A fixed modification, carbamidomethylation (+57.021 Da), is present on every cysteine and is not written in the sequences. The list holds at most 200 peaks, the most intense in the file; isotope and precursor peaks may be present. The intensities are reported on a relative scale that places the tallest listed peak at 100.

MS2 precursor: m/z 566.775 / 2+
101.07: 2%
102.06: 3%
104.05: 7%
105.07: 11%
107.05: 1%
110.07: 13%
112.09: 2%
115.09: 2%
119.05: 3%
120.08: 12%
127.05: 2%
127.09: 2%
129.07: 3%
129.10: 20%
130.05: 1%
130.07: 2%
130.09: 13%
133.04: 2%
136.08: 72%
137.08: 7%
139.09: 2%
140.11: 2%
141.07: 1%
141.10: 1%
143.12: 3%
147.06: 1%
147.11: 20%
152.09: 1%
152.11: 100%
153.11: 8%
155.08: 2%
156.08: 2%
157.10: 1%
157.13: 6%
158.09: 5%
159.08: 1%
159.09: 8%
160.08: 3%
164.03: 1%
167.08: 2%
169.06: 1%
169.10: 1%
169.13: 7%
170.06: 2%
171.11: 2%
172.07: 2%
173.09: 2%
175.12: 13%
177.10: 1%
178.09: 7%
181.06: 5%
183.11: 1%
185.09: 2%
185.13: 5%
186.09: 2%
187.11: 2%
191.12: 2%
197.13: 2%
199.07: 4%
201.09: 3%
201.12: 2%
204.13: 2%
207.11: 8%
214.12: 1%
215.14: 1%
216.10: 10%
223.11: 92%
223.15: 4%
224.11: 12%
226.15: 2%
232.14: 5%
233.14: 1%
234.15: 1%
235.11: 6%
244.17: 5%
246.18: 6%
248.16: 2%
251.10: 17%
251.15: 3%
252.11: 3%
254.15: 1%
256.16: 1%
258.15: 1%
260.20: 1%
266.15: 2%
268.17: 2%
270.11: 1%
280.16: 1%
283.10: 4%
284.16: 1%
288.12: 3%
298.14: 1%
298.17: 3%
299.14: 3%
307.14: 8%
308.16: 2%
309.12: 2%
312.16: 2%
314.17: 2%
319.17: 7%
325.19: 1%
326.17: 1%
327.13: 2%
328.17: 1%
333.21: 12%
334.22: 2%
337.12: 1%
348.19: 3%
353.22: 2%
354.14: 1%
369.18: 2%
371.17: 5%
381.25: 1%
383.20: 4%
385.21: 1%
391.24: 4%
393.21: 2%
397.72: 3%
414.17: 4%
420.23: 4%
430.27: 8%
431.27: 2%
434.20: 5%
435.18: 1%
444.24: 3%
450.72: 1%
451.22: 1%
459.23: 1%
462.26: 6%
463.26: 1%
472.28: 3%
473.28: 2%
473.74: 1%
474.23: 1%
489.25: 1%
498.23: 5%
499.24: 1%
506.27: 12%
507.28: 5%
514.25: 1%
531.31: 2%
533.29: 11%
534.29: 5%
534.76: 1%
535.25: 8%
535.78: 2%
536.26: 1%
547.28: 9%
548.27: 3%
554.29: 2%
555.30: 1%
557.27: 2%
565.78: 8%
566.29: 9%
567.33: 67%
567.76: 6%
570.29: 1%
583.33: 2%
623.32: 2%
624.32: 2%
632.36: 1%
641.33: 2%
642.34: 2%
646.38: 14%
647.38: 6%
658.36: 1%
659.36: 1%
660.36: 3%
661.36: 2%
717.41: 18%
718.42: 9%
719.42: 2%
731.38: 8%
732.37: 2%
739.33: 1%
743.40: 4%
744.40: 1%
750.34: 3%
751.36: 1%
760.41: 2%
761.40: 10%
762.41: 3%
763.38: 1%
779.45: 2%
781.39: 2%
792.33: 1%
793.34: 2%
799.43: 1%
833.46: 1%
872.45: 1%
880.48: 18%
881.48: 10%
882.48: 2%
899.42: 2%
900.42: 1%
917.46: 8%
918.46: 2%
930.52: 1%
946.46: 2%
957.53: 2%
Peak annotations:
101.07	imm(Q)
129.10	y1-H2O
130.09	y1-NH3
133.04	imm(C(cam))
147.11	y1
159.09	imm(W)
199.07	b2-NH3
216.10	b2
307.14	y2
420.23	y3
450.72	y6-NH3++
451.22	y6-NH3++ iso1
459.23	y6++
514.25	y7-H2O++
535.25	y4
536.26	y4 iso1
731.38	y5
917.46	y6
918.46	y6 iso1
Peptide: SQWK[Crotonyl]DICK (prob. 90%)
Elemental formula: C50H77N13O15S
Backbone bonds with an ion: 6 of 7
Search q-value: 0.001
Source protein: Nitrite reductase (NADH) small subunit (nirD, P0A9I9)
Location: 2-9
Residues the ladder does not order: S1-Q2
Apparently also in the isolation window: SYYALAESVK/2 at m/z 565.79, with y2 246.18, b2 251.10, y3 333.21, b3 414.17, y4 462.26, y5 533.29, y6 646.38, y7 717.41, y8 880.48

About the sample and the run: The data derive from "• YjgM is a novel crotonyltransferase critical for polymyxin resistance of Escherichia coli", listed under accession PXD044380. The sample derives from Escherichia coli. The sample: material: whole-cell protein; genotype: wild type; extract: crotonyl-lysine peptide enrichment. Digestion enzyme: trypsin. The fragmentation method was HCD, and the measurements were made on Q Exactive.